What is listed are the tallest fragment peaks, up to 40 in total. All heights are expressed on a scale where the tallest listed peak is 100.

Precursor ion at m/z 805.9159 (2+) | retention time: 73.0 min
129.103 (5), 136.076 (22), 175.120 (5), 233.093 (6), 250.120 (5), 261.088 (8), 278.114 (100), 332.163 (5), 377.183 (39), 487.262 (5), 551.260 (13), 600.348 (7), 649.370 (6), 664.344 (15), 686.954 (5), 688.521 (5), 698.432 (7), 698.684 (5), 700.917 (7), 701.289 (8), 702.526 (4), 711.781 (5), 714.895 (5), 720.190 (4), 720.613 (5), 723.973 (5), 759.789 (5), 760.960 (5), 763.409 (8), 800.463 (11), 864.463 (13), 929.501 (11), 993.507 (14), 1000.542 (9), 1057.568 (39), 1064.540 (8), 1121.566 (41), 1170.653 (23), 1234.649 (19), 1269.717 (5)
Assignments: 175.120 -> y1 +R, 551.260 -> y4 +TQM[+15.9949], 664.344 -> y5 +L, 763.409 -> y6 +V, 864.463 -> y7 +T, 993.507 -> y8 +E, 1064.540 -> y9 +A, 1121.566 -> y10 +G, 1234.649 -> y11 +L, 278.114 -> b2 +YN, 377.183 -> b3 +V, 487.262 -> y4-CH4SO, 600.348 -> y5-CH4SO, 800.463 -> y7-CH4SO, 929.501 -> y8-CH4SO, 1000.542 -> y9-CH4SO, 1057.568 -> y10-CH4SO, 1170.653 -> y11-CH4SO, 1269.717 -> y12-CH4SO, 261.088 -> b2-NH3, 250.120 -> a2, 136.076 -> imm. Y
Sequence: YNVLGAETVLTQM[+15.9949]R
Probability: 99%
Elemental formula: C69H115N19O23S; Precursor mass error: +2.4 ppm; Matched intensity: 81%; Backbone bonds with an ion: 10 of 13; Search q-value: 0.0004; Species: Mus musculus; Stretches of unproven order: Y1-N2, T11-M13

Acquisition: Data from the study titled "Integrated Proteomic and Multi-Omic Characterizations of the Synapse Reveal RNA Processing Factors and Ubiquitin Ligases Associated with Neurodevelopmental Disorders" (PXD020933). Species listed for the study: Homo sapiens and Mus musculus. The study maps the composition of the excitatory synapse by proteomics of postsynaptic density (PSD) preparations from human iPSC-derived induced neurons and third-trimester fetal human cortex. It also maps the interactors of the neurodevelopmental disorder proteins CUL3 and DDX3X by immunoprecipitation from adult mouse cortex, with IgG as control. Experimental condition: material: cortex; genotype: wild type; treatment: immunoprecipitation with anti-CUL3; time: adult; extract: immunoprecipitate. The sample was digested using trypsin. Instrument used: Q Exactive. Fragmentation used: HCD.